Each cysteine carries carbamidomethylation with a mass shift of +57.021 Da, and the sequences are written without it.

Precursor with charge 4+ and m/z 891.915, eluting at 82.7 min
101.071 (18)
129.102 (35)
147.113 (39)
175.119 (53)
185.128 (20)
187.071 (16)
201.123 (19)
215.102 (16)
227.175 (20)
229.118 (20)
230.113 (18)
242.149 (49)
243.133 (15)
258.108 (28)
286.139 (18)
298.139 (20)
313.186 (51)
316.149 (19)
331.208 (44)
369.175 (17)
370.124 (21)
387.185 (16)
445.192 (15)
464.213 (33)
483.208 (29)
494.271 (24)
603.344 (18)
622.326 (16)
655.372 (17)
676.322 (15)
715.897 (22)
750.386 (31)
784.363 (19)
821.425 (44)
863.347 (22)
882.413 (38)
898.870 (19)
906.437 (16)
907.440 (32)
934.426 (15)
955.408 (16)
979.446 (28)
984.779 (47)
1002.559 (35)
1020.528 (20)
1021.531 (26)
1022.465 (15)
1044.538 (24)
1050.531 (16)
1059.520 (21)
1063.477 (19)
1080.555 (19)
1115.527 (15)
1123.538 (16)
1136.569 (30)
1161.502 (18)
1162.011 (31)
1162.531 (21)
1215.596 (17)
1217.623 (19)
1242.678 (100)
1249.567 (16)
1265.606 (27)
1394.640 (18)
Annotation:
| m/z | ion |
|---|---|
| 175.12 | y1 +R |
| 676.32 | y5 |
| 934.43 | y7 +EE |
| 863.35 | y15(2+) |
| 898.87 | y16(2+) +A |
| 955.41 | y17(2+) +I |
| 1161.50 | y21(2+) |
| 258.11 | b2 +QE |
| 370.12 | b3-NH3 |
| 483.21 | b4-NH3 |
| 101.07 | a1 |
| 230.11 | a2 |
| 1162.01 | y21(2+) M+1 |
Proposed sequence: QEELLGELDSKPDTVIANGEDTTSSEEEKEDR as its M+1 isotope
Est. probability: 90%
Mods: none; Calculated mass: 3562.6282 Da; Matched intensity: 19%; Cleavages seen: 8 of 31; Source protein: Unconventional prefoldin RPB5 interactor 1 (URI1, O94763)

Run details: Species of origin: Homo sapiens. Conditions of this sample: method: strong cation exchange fractionation; extract: strong cation exchange peptide fraction; fraction: SCX fraction 3. For digestion, trypsin was used. For these spectra the fragmentation method was HCD.